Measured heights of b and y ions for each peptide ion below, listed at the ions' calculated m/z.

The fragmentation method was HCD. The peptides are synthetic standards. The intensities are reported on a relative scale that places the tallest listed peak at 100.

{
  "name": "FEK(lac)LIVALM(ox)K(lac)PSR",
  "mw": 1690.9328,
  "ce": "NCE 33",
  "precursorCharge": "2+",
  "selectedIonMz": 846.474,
  "mzs": [175.119, 277.118, 359.204, 477.234, 559.320, 590.318, 703.403, 706.355, 819.439, 890.476, 989.545, 1102.629, 1215.713],
  "intensities": [25, 12, 15, 100, 6, 22, 7, 15, 24, 42, 68, 54, 28],
  "ion": ["y1", "b2", "y3", "b3", "y4", "b4", "b5", "y5", "y6", "y7", "y8", "y9", "y10"]
}

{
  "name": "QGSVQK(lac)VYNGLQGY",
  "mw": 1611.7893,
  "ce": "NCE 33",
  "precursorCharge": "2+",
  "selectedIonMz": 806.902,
  "mzs": [182.081, 186.087, 239.103, 273.119, 367.161, 372.188, 400.219, 480.245, 500.246, 537.267, 567.283, 651.310, 700.362, 799.431, 814.373, 962.494, 1076.537, 1133.559],
  "intensities": [100, 51, 48, 25, 59, 28, 7, 8, 35, 12, 25, 6, 42, 73, 12, 15, 10, 39],
  "ion": ["y1", "b2", "y2", "b3", "y3", "b4", "b7^2+", "y4", "b5", "y5", "b10^2+", "y6", "b6", "b7", "y7", "b8", "b9", "b10"]
}

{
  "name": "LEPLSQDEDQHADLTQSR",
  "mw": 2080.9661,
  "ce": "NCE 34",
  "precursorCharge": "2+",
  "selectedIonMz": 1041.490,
  "mzs": [175.119, 243.134, 262.151, 340.187, 390.210, 491.257, 604.341, 719.368, 790.405, 815.359, 871.901, 912.431, 920.427, 927.464, 1055.523, 1170.550, 1299.592, 1414.619, 1542.678, 1629.710],
  "intensities": [29, 28, 17, 13, 24, 37, 64, 64, 70, 38, 18, 16, 100, 59, 39, 28, 34, 43, 13, 34],
  "ion": ["y1", "b2", "y2", "b3", "y3", "y4", "y5", "y6", "y7", "y14^2+", "y15^2+", "b8", "y16^2+", "y8", "y9", "y10", "y11", "y12", "y13", "y14"]
}

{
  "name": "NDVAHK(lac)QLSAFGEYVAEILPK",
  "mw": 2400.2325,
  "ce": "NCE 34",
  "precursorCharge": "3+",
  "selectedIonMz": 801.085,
  "mzs": [147.113, 230.077, 244.166, 329.146, 357.250, 369.182, 400.183, 433.212, 470.334, 489.754, 533.270, 537.242, 568.788, 599.376, 670.413, 735.355, 737.358, 769.482, 865.416, 866.420, 932.545, 978.500, 1061.588, 1065.532, 1136.569, 1265.678, 1283.638, 1336.715, 1469.702],
  "intensities": [18, 17, 100, 13, 34, 3, 3, 16, 10, 10, 11, 11, 7, 17, 47, 4, 21, 29, 41, 23, 23, 27, 11, 12, 22, 9, 5, 5, 9],
  "ion": ["y1", "b2", "y2", "b3", "y3", "b6^2+", "b4", "b7^2+", "y4", "b8^2+", "b9^2+", "b5", "b10^2+", "y5", "y6", "b13^2+", "b6", "y7", "b7", "b15^2+", "y8", "b8", "y9", "b9", "b10", "y11", "b11", "y12", "b13"]
}

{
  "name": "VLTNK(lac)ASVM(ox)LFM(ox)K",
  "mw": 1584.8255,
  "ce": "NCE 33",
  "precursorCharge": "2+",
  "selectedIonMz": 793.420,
  "mzs": [147.113, 213.160, 294.148, 314.207, 428.250, 441.217, 554.301, 628.366, 701.336, 800.404, 887.437, 958.474, 1158.590, 1373.680],
  "intensities": [33, 100, 59, 28, 14, 43, 38, 15, 32, 20, 93, 97, 21, 14],
  "ion": ["y1", "b2", "y2", "b3", "b4", "y3", "y4", "b5", "y5", "y6", "y7", "y8", "y9", "y11"]
}